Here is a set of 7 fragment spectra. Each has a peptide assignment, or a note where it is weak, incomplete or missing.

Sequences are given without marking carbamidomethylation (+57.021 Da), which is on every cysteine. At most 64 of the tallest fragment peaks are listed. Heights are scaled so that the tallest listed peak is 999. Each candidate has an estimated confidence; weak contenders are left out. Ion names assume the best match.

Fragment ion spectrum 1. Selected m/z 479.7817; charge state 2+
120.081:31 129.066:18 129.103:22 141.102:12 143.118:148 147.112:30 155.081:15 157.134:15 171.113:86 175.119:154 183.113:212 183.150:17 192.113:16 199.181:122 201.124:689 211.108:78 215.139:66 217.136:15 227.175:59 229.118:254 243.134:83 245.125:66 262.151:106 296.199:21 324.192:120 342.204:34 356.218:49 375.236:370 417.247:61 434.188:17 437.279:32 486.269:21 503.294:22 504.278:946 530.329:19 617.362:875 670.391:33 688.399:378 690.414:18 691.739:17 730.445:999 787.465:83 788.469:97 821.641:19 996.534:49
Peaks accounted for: 175.119 y1 +R, 262.151 y2 +S, 375.236 y3 +I, 504.278 y4 +E, 617.362 y5 +L, 730.445 y6 +L, 229.118 b2 +EV, 342.204 b3 +L, 245.125 y2-NH3, 486.269 y4-H2O, 211.108 b2-H2O, 324.192 b3-H2O, 437.279 b4-H2O, 201.124 a2, 199.181 internal LL-CO, 215.139 internal LE-CO, 227.175 internal LL, 243.134 internal LE, 356.218 internal LLE
Candidates:
1. EVLLEISR [0.95]
Calculated monoisotopic mass: 957.5495 Da
Error: -0.7 ppm

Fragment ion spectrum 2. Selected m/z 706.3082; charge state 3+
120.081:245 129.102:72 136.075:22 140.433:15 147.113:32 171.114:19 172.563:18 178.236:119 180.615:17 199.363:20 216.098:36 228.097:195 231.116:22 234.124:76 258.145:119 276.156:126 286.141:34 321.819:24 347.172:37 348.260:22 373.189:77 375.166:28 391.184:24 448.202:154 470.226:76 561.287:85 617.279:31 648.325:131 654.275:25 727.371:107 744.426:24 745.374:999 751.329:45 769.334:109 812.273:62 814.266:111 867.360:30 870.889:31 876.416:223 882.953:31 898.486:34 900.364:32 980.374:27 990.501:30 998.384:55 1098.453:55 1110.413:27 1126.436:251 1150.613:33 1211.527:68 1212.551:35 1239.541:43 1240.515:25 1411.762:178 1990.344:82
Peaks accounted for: no assignments
Candidates: no reliable match

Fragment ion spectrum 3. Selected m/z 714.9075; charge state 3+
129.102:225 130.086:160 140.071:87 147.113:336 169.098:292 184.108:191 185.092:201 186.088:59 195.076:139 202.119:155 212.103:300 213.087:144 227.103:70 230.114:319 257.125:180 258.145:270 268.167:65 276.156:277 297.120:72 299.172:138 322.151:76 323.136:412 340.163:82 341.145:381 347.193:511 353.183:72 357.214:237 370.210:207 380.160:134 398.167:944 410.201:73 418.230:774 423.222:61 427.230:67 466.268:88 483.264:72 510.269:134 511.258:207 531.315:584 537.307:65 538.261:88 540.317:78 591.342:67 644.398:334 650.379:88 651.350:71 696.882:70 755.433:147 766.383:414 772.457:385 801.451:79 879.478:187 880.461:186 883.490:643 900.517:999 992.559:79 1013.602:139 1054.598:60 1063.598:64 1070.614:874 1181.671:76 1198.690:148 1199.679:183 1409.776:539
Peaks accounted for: no assignments
Candidates: no confident match

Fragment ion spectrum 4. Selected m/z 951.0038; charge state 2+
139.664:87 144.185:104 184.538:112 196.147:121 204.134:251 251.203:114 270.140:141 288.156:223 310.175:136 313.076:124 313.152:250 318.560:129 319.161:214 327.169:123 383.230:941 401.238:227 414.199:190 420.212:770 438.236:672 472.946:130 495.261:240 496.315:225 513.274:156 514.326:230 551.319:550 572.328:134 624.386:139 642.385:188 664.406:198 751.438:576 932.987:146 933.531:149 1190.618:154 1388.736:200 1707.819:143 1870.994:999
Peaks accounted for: no assignments
Candidates: not identified

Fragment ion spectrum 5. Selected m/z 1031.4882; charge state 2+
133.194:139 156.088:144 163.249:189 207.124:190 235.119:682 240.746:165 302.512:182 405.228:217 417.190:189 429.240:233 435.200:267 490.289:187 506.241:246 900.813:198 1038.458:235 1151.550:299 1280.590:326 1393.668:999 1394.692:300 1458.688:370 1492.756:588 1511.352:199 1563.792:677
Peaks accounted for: 1280.590 y11, 1393.668 y12 +L, 1492.756 y13 +V, 1563.792 y14 +A, 435.200 b4-CH4SO
Candidates:
1. VHM[Oxidation]DAVLQEMGYIPEGEK [0.25]

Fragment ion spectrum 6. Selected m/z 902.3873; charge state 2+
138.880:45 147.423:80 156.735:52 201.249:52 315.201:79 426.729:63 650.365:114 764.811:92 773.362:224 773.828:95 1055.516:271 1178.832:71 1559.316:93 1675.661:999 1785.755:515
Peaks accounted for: no assignments
Candidates: no peptide assigned

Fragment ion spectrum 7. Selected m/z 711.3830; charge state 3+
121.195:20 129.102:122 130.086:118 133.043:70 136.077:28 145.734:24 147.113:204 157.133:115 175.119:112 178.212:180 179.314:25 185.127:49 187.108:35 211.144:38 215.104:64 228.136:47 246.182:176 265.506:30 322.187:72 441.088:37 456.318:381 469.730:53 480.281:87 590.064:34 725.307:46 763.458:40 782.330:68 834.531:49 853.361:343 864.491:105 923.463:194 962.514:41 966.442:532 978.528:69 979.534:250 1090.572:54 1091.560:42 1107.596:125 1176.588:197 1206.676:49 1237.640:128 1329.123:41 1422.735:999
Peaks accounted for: no assignments
Candidates: unassigned

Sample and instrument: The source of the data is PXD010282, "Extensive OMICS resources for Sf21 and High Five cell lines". Species in the dataset: Spodoptera frugiperda and Trichoplusia ni. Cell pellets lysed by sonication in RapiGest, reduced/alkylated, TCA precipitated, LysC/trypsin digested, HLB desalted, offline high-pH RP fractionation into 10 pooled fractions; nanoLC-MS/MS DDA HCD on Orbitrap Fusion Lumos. Enzyme used for proteolysis: trypsin. Fragment m/z values are singly charged equivalents where a charge could be assigned, and as recorded otherwise.